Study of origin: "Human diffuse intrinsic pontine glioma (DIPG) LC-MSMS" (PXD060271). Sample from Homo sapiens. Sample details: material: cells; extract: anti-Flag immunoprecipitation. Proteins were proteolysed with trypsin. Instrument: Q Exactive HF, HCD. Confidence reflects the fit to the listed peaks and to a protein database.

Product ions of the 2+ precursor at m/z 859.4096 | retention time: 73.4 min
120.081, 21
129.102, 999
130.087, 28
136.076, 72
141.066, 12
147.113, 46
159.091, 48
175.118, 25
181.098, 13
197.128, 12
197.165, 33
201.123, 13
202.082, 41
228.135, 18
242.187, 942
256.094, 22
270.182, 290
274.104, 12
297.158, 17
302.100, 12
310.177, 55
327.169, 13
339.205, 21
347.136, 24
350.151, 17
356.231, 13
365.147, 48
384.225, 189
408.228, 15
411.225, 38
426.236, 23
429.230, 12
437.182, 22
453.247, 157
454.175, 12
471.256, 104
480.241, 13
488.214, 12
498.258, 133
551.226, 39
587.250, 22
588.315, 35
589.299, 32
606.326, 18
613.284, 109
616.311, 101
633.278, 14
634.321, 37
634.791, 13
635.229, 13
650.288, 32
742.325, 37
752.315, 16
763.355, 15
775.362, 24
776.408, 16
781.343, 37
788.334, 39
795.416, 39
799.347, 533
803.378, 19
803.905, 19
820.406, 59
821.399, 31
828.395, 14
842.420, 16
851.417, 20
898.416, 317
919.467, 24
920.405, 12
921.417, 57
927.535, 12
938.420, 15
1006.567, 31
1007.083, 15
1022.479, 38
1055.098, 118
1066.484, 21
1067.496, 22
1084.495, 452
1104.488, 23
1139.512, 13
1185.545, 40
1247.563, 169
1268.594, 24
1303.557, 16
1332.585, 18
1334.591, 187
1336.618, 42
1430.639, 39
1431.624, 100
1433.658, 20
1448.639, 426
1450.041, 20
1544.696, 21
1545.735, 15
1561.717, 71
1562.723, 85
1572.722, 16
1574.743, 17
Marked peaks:
  147.11 y1
  310.18 y2
  411.23 y3
  498.26 y4
  613.28 y5
  742.33 y6
  799.35 y7
  898.42 y8
  1084.50 y9
  1247.56 y10
  1334.59 y11
  1448.64 y12
  1561.72 y13
  270.18 b2
  384.23 b3
  471.26 b4
  634.32 b5
  820.41 b6
  919.47 b7
  130.09 y1-NH3
  480.24 y4-H2O
  781.34 y7-H2O
  1066.48 y9-H2O
  1544.70 y13-NH3
  453.25 b4-H2O
  616.31 b5-H2O
  803.38 b6-NH3
  129.10 a1
  242.19 a2
  356.23 a3
  606.33 a5
  202.08 int. NS
  228.14 int. LN
  302.10 int. GED
  347.14 int. NSY-H2O
  350.15 int. YW
  365.15 int. NSY
  437.18 int. SYW
  551.23 int. NSYW
  136.08 immonium Y
  159.09 immonium W
  1067.50 y9-H2O isotope
  1562.72 y13 isotope
Possible sequences:
1. (+57.02)-VLNSYWVGEDSTYK: 75%